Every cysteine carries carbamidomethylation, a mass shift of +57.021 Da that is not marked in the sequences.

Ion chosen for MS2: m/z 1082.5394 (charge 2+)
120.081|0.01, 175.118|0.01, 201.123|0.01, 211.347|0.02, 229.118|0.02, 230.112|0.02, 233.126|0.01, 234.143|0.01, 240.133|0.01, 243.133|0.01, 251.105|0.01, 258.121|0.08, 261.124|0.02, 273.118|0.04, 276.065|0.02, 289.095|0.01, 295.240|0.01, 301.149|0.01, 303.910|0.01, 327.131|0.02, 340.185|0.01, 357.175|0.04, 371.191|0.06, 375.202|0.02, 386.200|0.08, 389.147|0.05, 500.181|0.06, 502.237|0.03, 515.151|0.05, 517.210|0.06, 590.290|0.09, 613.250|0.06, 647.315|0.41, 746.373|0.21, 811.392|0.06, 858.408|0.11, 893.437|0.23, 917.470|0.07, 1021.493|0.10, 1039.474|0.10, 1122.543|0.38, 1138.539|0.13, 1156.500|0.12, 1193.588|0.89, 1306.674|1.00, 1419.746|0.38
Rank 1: VEQCDLIIATQFVGWQEK
ID confidence: near certain
Modified residues: only the fixed ones; Chemical formula: C97H150N24O30S; Mass error: -1.3 ppm; Matched intensity: 81%; Backbone bonds with an ion: 12 of 17; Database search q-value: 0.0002; Observed mass: 2163.064 Da
Peak assignments:
mz,ion
590.290,y4
647.315,y5
746.373,y6
893.437,y7
1021.493,y8
1122.543,y9
1193.588,y10
1306.674,y11
1419.746,y12
229.118,b2
357.175,b3
517.210,b4
858.408,b7
386.200,y3-H2O
500.181,b4-NH3
201.123,a2
230.112,internal-TQ
276.065,internal-CD
289.095,internal-QC
301.149,internal-ATQ
375.202,internal-QFV
389.147,internal-CDL
120.081,immonium F

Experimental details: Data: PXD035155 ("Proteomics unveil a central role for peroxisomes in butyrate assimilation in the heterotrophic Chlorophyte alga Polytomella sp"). Species of origin: Polytomella sp. SAG 198.80. Experimental condition: strain: SAG 198.80; material: cells; medium: HAP medium with acetate (1 gC/L); time: exponential growth phase. Digested with trypsin. MS used: Q Exactive HF.